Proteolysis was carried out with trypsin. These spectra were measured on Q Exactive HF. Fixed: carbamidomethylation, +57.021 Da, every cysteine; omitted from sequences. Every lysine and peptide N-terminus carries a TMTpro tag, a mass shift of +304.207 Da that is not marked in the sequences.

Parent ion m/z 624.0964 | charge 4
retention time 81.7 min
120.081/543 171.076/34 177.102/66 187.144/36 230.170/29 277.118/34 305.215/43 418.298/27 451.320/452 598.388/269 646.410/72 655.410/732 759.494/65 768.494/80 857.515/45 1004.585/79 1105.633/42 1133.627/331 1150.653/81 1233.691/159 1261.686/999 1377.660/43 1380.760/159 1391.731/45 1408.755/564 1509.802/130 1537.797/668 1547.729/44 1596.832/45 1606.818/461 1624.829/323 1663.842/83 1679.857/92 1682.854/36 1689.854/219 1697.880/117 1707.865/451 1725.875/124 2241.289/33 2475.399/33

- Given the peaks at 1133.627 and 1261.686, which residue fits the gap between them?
  They sit 128.059 apart, and that matches glutamine (Q) (residue mass 128.059).

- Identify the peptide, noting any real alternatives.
  * IRPGEFEQFESTIGFK: 99%

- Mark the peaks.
  451.320 [y1] | 598.388 [y2] | 655.410 [y3] | 768.494 [y4] | 418.298 [b1] | 857.515 [b5] | 1004.585 [b6] | 1133.627 [b7] | 1261.686 [b8] | 1408.755 [b9] | 1537.797 [b10] | 1624.829 [b11] | 1725.875 [b12] | 1391.731 [b9-NH3] | 1606.818 [b11-H2O] | 1707.865 [b12-H2O] | 1105.633 [a7] | 1233.691 [a8] | 1380.760 [a9] | 1509.802 [a10] | 1596.832 [a11] | 1697.880 [a12] | 277.118 [int EF] | 120.081 [F immonium] | 305.215 [tag ion]

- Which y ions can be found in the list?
  y1, y2, y3 and y4.